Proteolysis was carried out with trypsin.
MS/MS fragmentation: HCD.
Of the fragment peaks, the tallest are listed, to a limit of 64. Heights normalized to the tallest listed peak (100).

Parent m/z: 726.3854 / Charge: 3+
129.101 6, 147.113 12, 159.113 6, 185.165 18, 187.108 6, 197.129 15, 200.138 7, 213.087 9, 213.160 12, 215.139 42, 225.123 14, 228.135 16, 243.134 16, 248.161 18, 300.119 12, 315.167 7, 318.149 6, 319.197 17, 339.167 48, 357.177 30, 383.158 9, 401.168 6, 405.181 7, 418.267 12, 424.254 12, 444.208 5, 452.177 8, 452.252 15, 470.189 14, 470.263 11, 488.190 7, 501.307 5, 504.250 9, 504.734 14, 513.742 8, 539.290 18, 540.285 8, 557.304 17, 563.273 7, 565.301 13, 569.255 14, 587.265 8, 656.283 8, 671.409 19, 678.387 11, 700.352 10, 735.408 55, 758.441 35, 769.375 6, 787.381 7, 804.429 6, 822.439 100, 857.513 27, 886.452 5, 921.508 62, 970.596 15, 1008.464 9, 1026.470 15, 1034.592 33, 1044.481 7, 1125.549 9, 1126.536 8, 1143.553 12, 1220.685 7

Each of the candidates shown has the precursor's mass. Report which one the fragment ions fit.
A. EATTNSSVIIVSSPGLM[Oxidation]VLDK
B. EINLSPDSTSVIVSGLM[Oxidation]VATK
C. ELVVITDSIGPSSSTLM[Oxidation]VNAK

Answer: B

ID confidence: almost certain
Labelled peaks: y_1-H2O (129.101), y_1 (147.113), SV-CO internal (159.113), VI-CO internal (185.165), SV internal (187.108), IN-CO internal (200.138), PD internal (213.087), VI internal (213.160), a_2 (215.139), b_2-H2O (225.123), IN internal (228.135), b_2 (243.134), y_2 (248.161), SPD internal (300.119), NLS internal (315.167), GLM[Oxidation] internal (318.149), y_3 (319.197), b_3-H2O (339.167), b_3 (357.177), PDST internal (401.168), SGLM[Oxidation] internal (405.181), y_4 (418.267), b_4-H2O (452.252), b_4 (470.263), y_5-CH4SO (501.307), y_5 (565.301), PDSTSV internal (587.265), y_7-CH4SO (671.409), y_6 (678.387), y_7 (735.408), y_8-CH4SO (758.441), b_7 (769.375), y_8-H2O (804.429), y_8 (822.439), y_9-CH4SO (857.513), y_9 (921.508), y_10-CH4SO (970.596), b_10-H2O (1026.470), y_10 (1034.592), b_10 (1044.481), b_11-H2O (1125.549), b_11-NH3 (1126.536), b_11 (1143.553), y_12 (1220.685)